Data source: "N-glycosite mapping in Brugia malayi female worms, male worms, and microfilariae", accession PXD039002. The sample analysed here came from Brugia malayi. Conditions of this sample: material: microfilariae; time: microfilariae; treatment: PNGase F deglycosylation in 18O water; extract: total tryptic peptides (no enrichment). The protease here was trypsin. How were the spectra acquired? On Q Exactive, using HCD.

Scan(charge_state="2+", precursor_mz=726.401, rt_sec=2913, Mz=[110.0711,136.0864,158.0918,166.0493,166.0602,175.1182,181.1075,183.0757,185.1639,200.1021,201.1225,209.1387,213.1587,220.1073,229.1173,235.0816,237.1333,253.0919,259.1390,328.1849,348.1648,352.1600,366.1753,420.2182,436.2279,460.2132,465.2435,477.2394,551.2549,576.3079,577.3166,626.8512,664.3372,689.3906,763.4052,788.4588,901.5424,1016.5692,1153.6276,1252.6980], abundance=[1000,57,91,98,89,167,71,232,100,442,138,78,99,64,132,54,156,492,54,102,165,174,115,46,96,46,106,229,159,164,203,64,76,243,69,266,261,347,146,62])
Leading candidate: AQVHDIVLVGGSTR, probability 99%
PTMs: none
Elemental formula: C62H106N20O20
Theoretical neutral mass: 1450.7892 Da
Bond coverage: 10 of 13
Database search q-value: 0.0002
Matched peaks:
110.0711 imm H
158.0918 y1-NH3
175.1182 y1
183.0757 b2-NH3
185.1639 int(IV-CO)
200.1021 b2
201.1225 int(DI-CO)
209.1387 int(VH-CO)
213.1587 int(IV)
229.1173 int(DI)
237.1333 int(VH)
253.0919 int(HD)
259.1390 y2-NH3
328.1849 int(DIV)
352.1600 int(VHD)
366.1753 int(HDI)
420.2182 y4
436.2279 b4
460.2132 y5-NH3
465.2435 int(VHDI)
477.2394 y5
551.2549 b5
576.3079 y6
577.3166 y11++
626.8512 y12++
664.3372 b6
689.3906 y7
763.4052 b7
788.4588 y8
901.5424 y9
1016.5692 y10
1153.6276 y11
1252.6980 y12